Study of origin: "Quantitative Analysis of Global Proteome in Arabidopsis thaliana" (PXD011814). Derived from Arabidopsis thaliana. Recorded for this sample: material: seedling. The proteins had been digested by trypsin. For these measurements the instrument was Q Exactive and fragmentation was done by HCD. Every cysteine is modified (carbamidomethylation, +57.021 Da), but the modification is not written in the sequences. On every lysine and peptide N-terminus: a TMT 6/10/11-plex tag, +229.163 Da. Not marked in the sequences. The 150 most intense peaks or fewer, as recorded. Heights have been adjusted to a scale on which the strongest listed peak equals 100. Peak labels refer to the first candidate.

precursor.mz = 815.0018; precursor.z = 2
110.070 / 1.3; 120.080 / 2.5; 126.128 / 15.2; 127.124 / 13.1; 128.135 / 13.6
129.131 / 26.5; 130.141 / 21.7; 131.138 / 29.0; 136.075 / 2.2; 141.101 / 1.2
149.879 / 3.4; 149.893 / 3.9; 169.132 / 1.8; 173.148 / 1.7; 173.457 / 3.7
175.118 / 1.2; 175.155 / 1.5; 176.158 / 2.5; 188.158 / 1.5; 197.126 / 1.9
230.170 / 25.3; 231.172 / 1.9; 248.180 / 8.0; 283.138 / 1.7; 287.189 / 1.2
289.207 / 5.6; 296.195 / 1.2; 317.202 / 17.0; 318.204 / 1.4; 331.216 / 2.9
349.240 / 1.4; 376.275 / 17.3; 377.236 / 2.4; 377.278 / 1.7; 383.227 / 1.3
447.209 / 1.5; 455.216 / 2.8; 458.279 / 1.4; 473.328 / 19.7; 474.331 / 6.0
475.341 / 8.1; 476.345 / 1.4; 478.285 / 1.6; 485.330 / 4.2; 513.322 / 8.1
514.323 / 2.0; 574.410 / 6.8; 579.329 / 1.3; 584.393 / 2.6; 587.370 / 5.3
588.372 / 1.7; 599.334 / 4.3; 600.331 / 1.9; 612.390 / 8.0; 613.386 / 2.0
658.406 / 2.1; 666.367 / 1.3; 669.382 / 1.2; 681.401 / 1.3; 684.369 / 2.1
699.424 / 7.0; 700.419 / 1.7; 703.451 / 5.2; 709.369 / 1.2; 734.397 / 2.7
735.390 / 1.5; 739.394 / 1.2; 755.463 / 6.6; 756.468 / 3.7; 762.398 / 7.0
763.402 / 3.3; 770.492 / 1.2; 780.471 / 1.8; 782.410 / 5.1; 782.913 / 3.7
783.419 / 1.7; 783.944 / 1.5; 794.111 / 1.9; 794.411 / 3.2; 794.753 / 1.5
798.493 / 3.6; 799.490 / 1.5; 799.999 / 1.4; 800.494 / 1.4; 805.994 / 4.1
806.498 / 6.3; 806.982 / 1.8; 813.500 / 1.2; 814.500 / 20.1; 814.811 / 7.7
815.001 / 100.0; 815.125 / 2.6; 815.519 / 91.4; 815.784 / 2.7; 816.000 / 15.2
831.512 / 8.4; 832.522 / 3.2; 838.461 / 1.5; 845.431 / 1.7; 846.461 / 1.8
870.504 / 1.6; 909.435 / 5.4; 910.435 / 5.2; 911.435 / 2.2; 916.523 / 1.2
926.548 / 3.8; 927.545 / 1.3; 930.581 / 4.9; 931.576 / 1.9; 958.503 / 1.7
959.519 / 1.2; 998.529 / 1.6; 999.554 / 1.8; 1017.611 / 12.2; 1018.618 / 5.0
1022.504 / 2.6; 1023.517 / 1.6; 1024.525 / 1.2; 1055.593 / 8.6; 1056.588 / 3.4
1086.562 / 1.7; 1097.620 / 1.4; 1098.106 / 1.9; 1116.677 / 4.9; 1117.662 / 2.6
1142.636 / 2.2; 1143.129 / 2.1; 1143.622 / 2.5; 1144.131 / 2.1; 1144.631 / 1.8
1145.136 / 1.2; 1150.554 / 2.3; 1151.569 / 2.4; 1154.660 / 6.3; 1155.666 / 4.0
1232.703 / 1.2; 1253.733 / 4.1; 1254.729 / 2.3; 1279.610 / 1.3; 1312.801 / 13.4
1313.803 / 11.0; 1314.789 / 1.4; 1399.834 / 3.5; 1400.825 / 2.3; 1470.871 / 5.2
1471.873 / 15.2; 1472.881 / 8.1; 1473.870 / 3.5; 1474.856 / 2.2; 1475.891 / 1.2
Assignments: y1 +K (376.275), y2 +V (475.341), y3 +V (574.410), y4 +E (703.451), y5 +Q (831.512), y6 +V (930.581), y7 +S (1017.611), y8 +V (1116.677), y10 +PV (1312.801), b1 +S (317.202), b3 +PV (513.322), b4 +V (612.390), b5 +S (699.424), b6 +V (798.493), b7 +Q (926.548), b8 +E (1055.593), b9 +V (1154.660), b10 +V (1253.733), a1 (289.207), a3 (485.330), a4 (584.393), a6 (770.492), precursor-H2O(2+) (805.994), precursor(2+) (815.001), int(PV-CO) (169.132), int(PV) (197.126), int(PVV) (296.195), int(PVVS) (383.227), cleaved tag (230.170), tag reporter (126.128), tag reporter (127.124), tag reporter (128.135), tag reporter (129.131), tag reporter (130.141), tag reporter (131.138), cleaved tag isotope (231.172), b1 isotope (318.204), y1 isotope (377.278), y2 isotope (476.345), b3 isotope (514.323), b6 isotope (799.490), b6 2nd isotope (800.494), precursor-H2O(2+) isotope (806.498), y5 isotope (832.522), b7 isotope (927.545), y7 isotope (1018.618), b8 isotope (1056.588), b9 isotope (1155.666), b10 isotope (1254.729), y10 isotope (1313.803)
Potential peptides:
  SPVVSVQEVVK (near certain, 99%)
Chemical formula: C68[13C]8H131N15[15N]2O21
Mass error: -1.5 ppm
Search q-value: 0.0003